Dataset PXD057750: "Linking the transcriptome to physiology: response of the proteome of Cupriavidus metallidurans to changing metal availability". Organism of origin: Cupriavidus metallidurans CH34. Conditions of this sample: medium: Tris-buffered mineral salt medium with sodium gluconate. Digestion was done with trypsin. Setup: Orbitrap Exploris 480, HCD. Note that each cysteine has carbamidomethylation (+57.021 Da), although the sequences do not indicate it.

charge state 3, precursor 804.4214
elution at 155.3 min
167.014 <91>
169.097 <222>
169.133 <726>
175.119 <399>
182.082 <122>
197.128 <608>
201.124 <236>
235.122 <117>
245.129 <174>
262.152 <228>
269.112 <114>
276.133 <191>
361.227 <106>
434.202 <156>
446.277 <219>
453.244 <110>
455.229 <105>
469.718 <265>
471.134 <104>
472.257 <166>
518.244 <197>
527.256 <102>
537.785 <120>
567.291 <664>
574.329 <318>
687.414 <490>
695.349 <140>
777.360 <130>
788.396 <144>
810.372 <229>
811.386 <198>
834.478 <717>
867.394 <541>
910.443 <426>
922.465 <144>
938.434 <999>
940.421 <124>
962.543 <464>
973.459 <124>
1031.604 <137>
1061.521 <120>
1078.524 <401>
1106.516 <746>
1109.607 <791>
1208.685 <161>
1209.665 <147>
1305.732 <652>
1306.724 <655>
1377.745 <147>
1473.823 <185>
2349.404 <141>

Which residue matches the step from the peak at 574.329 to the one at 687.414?
The gap equals 113.085 and corresponds to leucine or isoleucine (L/I), which has a residue mass of 113.084.

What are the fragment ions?
ion	m/z
y1	175.119
y2	262.152
y4	446.277
y5	574.329
y6	687.414
y7	834.478
y8	962.543
y9	1109.607
y10	1208.685
y11	1305.732
y13	1473.823
b5	567.291
b7	695.349
b8	810.372
b9	867.394
b9++	434.202
b10	938.434
b10++	469.718
b11++	518.244
b12	1106.516
y2-NH3	245.129
b18-H2O++	910.443
a12	1078.524
int AP	169.097
int PV-CO	169.133
int PV	197.128
int IS	201.124
int FQ	276.133
int PVFQ	472.257
y11 13C	1306.724

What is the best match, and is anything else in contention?
RPPTN[+0.9840]GADGAPAPVFQFLQAISR - very likely, 90%

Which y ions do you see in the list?
y1, y2, y4, y5, y6, y7, y8, y9, y10, y11 and y13.